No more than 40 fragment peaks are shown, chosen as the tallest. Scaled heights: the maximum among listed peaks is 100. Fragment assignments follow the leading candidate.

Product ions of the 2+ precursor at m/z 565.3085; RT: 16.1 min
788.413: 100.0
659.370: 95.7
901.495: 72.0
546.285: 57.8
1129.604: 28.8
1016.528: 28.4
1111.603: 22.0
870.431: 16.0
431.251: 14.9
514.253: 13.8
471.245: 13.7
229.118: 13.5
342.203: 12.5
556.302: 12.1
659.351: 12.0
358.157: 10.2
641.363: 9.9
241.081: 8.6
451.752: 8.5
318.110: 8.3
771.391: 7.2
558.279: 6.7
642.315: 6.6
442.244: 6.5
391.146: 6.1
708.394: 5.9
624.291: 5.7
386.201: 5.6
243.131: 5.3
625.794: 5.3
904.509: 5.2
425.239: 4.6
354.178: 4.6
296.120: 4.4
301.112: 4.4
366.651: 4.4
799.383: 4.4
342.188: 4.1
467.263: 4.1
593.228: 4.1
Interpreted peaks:
- b2, 229.118
- internal DQG, 301.112
- b3, 342.203
- y7-NH3²⁺, 386.201
- y8-H2O²⁺, 442.244
- b4, 471.245
- y5, 546.285
- precursor-H2O²⁺, 556.302
- y6-H2O, 641.363
- y6, 659.370
- y7-NH3, 771.391
- y7, 788.413
- y8, 901.495
- y9, 1016.528
- precursor, 1129.604
Best match: LDLEIDQGVK
Probability correct: 99%
Modifications: none | Molecular formula: C49H84N12O18 | Matched intensity: 71% | Bonds covered: 5 of 9 | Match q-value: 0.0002 | From protein: ER membrane protein complex subunit 1 (EMC1, P25574) | Species: Saccharomyces cerevisiae | Measured neutral mass: 1128.602 Da | Order not fixed by the main ion series: D6-K10

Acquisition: Origin (species): Saccharomyces cerevisiae. Recorded for this sample: strain: BY4741; material: isolated vacuoles; genotype: wild type; time: stationary phase. Peptides were generated by digestion with trypsin. MS/MS acquired on timsTOF Pro.